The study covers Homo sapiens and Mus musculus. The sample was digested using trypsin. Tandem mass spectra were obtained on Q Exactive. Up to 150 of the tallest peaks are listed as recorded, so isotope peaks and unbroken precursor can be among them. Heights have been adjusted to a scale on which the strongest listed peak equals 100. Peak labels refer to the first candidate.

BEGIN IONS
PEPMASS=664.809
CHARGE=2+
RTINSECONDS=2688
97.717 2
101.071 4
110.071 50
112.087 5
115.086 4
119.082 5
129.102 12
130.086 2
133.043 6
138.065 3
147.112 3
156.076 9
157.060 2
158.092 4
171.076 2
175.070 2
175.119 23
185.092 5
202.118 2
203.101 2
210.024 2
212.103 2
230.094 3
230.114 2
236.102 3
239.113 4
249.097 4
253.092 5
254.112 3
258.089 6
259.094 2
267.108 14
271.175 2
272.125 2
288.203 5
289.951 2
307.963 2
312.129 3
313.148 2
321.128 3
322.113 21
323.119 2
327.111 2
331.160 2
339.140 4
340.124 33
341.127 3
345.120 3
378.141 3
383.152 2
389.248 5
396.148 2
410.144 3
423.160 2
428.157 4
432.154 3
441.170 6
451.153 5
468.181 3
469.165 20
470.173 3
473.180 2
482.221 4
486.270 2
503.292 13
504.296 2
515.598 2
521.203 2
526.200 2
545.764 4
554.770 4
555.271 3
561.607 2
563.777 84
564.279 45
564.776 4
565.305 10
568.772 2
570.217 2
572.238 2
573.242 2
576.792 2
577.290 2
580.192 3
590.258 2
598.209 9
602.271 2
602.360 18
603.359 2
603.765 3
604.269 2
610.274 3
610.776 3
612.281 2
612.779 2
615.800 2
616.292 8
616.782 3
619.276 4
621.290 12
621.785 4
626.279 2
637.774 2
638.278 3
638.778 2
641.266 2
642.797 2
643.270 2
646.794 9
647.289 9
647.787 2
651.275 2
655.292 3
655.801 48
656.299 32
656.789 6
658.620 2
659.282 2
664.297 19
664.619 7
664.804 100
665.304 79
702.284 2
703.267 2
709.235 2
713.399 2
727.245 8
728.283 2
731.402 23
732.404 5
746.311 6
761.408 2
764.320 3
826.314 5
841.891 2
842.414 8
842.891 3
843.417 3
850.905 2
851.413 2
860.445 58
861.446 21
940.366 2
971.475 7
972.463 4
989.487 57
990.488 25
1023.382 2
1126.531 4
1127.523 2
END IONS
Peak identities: [(175.12, "y1 +R"), (288.20, "y2 +L"), (389.25, "y3 +T"), (503.29, "y4 +N"), (602.36, "y5 +V"), (731.40, "y6 +E"), (860.45, "y7 +E"), (989.49, "y8 +E"), (563.78, "y9++ +H"), (621.29, "y10++ +N[+0.9840]"), (340.12, "b3 +SN[+0.9840]H"), (469.17, "b4 +E"), (598.21, "b5 +E"), (727.25, "b6 +E"), (826.31, "b7 +V"), (940.37, "b8 +N"), (521.20, "b9++ +T"), (158.09, "y1-NH3"), (271.18, "y2-NH3"), (486.27, "y4-NH3"), (971.48, "y8-H2O"), (972.46, "y8-NH3"), (554.77, "y9-H2O++"), (612.28, "y10-H2O++"), (322.11, "b3-H2O"), (451.15, "b4-H2O"), (580.19, "b5-H2O"), (709.24, "b6-H2O"), (175.07, "a2"), (312.13, "a3"), (441.17, "a4"), (570.22, "a5"), (655.80, "precursor-H2O++"), (664.80, "precursor++"), (239.11, "int(HE-CO)"), (249.10, "int(HE-H2O)"), (253.09, "int(N[+0.9840]H)"), (259.09, "int(EE)"), (267.11, "int(HE)"), (378.14, "int(HEE-H2O)"), (396.15, "int(HEE)"), (110.07, "immonium H"), (112.09, "immonium R-NH3"), (323.12, "b3-H2O iso1"), (341.13, "b3 iso1"), (470.17, "b4 iso1"), (504.30, "y4 iso1"), (555.27, "y9-H2O++ iso1"), (564.28, "y9++ iso1"), (564.78, "y9++ iso2"), (603.36, "y5 iso1"), (612.78, "y10-H2O++ iso1"), (656.30, "precursor-H2O++ iso1"), (665.30, "precursor++ iso1"), (732.40, "y6 iso1"), (861.45, "y7 iso1"), (990.49, "y8 iso1")]
Ranked matches: {"SN[+0.9840]HEEEVNTLR": 0.99}
Modifications: deamidation on N2
Elemental formula: C53H85N17O23
Cleavages seen: 10 of 10
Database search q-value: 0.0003
Observed mass: 1327.603 Da